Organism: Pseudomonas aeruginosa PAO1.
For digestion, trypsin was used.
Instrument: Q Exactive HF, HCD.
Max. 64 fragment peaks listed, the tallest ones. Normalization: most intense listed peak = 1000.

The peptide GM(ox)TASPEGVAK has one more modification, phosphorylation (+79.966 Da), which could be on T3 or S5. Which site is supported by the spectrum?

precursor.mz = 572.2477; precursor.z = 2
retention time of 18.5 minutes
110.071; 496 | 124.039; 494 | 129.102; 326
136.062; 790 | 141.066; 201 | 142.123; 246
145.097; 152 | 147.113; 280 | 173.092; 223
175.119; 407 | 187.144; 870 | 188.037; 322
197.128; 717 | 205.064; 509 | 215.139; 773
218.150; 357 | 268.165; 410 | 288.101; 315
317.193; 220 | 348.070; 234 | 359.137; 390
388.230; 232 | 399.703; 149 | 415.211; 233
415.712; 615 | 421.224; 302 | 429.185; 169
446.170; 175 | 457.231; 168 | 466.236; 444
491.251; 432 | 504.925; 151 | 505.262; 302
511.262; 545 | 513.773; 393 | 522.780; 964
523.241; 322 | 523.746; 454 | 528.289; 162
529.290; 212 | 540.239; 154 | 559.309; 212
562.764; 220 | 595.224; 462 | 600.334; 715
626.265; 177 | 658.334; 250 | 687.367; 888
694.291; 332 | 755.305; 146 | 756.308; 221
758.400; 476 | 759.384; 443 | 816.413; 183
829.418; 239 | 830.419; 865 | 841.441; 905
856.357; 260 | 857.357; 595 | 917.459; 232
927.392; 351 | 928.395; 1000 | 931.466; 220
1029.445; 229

Compatible with y7 at 687.367 and y8 at 758.400: T3. Not compatible: S5. The site is T3: GM(ox)T(ph)ASPEGVAK.

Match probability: 99%
Marked peaks:
y1-H2O	129.102
b2-CH4SO	141.066
y1	147.113
b2	205.064
y2	218.150
b3-H3PO4	288.101
b4-H3PO4	359.137
y9-H3PO4 2+	421.224
b5-H3PO4	446.170
parent-CH4SO 2+	540.239
y6	600.334
y7	687.367
y8	758.400
y9-H3PO4	841.441